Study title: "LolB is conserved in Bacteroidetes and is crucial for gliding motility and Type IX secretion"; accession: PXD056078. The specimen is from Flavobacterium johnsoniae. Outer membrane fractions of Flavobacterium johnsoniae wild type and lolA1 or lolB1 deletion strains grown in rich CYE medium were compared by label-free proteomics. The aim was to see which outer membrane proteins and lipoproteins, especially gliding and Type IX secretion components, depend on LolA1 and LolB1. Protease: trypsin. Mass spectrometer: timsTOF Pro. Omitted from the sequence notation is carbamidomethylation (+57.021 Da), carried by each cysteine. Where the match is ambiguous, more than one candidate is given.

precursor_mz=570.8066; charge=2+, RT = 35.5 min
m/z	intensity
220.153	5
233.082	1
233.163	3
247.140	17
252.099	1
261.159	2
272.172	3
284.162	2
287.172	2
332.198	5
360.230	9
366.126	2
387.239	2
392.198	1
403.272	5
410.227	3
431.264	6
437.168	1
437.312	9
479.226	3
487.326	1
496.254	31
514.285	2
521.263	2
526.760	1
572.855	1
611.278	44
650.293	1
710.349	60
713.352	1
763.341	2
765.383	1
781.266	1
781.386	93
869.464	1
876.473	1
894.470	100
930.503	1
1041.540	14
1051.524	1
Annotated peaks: 894.47 is y8+, 781.39 is y7+, 710.35 is y6+, 611.28 is y5+, 496.25 is y4+, 247.14 is b2+, 1041.54 is y9+, 360.23 is b3+, 431.26 is b4+, 332.20 is internal-FLA, 403.27 is a4+, 479.23 is y4-NH3+, 261.16 is internal-FL, 876.47 is y8-H2O+, 437.17 is internal-DSYA, 392.20 is y3-NH3+
Best candidate: VFLAVDSYAR
P(correct): 0.99
Elemental formula: C53H81N13O15
Error: +1.0 ppm
Share of listed intensity explained: 88%
Cleavages seen: 6 of 9
Protein's organism: Flavobacterium johnsoniae
Observed mass: 1139.599 Da